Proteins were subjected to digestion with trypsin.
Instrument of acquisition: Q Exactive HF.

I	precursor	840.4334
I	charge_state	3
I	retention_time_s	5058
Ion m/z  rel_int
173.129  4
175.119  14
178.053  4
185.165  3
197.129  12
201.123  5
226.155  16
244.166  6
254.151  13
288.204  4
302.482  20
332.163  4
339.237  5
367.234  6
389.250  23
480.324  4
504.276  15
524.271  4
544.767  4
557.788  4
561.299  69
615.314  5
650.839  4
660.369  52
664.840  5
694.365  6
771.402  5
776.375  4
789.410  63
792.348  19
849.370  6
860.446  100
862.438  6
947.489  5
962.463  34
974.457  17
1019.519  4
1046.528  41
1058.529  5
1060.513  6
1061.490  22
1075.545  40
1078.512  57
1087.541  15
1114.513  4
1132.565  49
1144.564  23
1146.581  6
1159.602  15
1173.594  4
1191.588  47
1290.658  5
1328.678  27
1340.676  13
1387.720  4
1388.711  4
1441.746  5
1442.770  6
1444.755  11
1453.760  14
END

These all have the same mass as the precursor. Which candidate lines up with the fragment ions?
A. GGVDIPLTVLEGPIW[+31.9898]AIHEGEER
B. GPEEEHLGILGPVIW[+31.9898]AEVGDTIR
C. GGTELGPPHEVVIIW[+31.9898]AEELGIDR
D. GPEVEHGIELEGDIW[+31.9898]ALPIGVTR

B, peptide GPEEEHLGILGPVIW[+31.9898]AEVGDTIR. b and y ions with a match: 1 for A, 23 for B, 2 for C and 1 for D.

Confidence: probable
Matched peaks: 175.119 = y1 | 288.204 = y2 | 389.250 = y3 | 504.276 = y4 | 561.299 = y5 | 660.369 = y6 | 789.410 = y7 | 860.446 = y8 | 1078.512 = y9 | 1191.588 = y10 | 1290.658 = y11 | 1387.720 = y12 | 694.365 = y12 2+ | 1444.755 = y13 | 792.348 = b7 | 849.370 = b8 | 962.463 = b9 | 1075.545 = b10 | 1132.565 = b11 | 615.314 = b12 2+ | 1328.678 = b13 | 664.840 = b13 2+ | 1441.746 = b14 | 771.402 = y7-H2O | 1060.513 = y9-H2O | 1061.490 = y9-NH3 | 1173.594 = y10-H2O | 557.788 = b11-H2O 2+ | 197.129 = PV internal | 254.151 = GPV internal | 367.234 = LGPV internal